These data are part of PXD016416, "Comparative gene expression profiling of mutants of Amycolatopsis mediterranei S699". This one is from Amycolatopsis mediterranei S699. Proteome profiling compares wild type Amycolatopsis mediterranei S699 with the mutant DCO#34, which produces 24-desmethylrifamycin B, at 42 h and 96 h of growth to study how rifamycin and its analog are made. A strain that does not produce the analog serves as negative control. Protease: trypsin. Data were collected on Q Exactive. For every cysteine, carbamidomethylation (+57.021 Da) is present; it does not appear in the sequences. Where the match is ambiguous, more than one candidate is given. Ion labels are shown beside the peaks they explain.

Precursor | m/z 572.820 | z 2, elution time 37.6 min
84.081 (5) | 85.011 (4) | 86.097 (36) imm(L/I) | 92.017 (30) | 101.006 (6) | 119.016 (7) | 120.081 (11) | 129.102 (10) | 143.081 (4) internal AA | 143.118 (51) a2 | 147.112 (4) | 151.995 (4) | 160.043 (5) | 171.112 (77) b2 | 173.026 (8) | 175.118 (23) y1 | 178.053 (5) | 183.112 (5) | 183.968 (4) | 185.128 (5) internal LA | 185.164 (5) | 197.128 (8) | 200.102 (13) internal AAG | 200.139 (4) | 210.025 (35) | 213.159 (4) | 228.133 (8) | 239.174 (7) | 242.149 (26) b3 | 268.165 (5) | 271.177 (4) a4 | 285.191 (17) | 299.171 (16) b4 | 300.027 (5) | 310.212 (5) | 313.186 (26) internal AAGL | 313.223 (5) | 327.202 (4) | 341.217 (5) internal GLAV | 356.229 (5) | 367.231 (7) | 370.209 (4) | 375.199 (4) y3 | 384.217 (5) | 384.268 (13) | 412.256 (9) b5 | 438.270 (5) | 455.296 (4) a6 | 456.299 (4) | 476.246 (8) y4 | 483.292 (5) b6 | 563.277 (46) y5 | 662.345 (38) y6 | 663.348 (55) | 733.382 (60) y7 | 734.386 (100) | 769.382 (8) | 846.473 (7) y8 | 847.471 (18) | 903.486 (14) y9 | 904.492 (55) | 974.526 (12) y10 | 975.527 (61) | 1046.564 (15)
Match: VAAGLAVSTAER
Match probability: 99%
Mods: none | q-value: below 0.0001 | Taxon: Amycolatopsis mediterranei | Precursor neutral mass: 1143.625 Da